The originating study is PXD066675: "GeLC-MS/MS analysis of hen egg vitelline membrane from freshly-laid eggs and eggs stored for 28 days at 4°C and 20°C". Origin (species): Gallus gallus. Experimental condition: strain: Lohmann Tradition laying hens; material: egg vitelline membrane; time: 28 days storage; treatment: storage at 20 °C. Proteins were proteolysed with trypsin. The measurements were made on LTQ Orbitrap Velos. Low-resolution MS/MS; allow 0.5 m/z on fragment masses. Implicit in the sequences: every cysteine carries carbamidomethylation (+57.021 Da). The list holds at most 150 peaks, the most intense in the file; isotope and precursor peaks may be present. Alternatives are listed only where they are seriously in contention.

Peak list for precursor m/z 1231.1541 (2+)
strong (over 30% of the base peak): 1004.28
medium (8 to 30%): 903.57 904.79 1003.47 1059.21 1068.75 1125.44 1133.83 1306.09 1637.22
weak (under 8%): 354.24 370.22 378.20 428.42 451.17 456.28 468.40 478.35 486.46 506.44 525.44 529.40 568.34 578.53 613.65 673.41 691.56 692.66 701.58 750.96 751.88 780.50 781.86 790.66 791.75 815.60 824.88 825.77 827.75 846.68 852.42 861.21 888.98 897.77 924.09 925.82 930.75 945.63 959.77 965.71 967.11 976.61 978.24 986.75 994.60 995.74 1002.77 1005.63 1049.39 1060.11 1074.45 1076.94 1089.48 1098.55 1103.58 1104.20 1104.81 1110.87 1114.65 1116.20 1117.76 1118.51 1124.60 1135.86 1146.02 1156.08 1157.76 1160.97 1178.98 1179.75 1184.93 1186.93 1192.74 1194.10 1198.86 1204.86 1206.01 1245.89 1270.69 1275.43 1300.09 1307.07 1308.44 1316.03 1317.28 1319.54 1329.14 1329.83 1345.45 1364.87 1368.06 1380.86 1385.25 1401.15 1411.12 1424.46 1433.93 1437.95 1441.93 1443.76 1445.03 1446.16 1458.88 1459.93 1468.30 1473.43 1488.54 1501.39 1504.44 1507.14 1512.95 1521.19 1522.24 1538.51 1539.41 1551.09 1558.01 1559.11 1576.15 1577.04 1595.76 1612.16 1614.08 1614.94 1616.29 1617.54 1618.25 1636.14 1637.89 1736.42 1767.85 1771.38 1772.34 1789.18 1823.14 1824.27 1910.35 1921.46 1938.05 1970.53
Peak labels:
ion	m/z
y4	506.44
y6	691.56
y6 13C	692.66
y7	790.66
y8	903.57
y9	1002.77
y10	1133.83
y11	1204.86
y11 13C	1206.01
y12	1306.09
y12 13C	1307.07
y13	1433.93
b14-H2O	1441.93
y14	1521.19
b15	1559.11
y15-H2O	1618.25
y15	1636.14
Shortlist:
#1 DVLQPSSVDSQTAMVLVNAIVFK - secure
Modifications: none
Elemental formula: C109H181N27O35S
Mass error: +0.1 ppm
Share of listed intensity explained: 15%
Bond coverage: 11 of 22
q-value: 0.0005
Protein: OVA (OVA, A0A2H4Y861)
Protein positions: 160-182
Protein's organism: Gallus gallus
Observed mass: 2460.294 Da
Stretches of unproven order: D1-V8, N18-A19, I20-K23